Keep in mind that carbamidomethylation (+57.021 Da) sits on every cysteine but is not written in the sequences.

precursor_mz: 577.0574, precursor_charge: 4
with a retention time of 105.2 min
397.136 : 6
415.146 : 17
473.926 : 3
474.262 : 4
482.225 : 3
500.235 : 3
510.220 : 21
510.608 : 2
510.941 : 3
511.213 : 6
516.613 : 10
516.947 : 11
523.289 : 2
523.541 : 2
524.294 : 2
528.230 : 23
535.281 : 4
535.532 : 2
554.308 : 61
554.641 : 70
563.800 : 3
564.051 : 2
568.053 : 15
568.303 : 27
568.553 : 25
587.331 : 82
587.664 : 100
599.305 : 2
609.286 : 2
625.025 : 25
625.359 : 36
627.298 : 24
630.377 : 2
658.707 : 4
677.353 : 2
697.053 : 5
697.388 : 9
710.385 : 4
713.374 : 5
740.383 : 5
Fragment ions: 524.294 -> y9(2+) | 630.377 -> y11(2+) +LV | 710.385 -> y12(2+) +C | 473.926 -> y12(3+) | 516.613 -> y13(3+) +Q | 554.308 -> y14(3+) +L | 587.331 -> y15(3+) +V | 625.025 -> y16(3+) +L | 658.707 -> y17(3+) +T | 697.053 -> y18(3+) +D | 415.146 -> b4-H2O | 528.230 -> b5-H2O | 627.298 -> b6-H2O | 740.383 -> b7-H2O | 474.262 -> y12(3+)+i | 516.947 -> y13(3+)+i | 554.641 -> y14(3+)+i | 587.664 -> y15(3+)+i | 625.359 -> y16(3+)+i | 697.388 -> y18(3+)+i
Match: ESDTLVLQCLVTGHPRPQVR [high, 90%]
Mods: only the fixed ones
Molecular formula: C98H165N31O31S
Matched intensity: 78%
Bond coverage: 9 of 19
Protein: MAM domain-containing glycosylphosphatidylinositol anchor protein 1 (Mdga1, Q0PMG2)
Protein positions: 52-71
Observed mass: 2304.200 Da
Order not shown by the fragments: E1-S2, L10-V11, T12-R20

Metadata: Derived from Mus musculus. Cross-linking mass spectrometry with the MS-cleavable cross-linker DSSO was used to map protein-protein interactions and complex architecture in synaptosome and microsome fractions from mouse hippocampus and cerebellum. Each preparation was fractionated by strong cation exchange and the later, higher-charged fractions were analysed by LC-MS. Recorded for this sample: run type: fraction series; strain: C57BL/6; material: hippocampus; extract: synaptosome fraction; treatment: DSSO cross-linking; fraction: SCX fraction 17. Protease for the digest: trypsin. MS/MS on LTQ Orbitrap Elite, fragmentation by CID.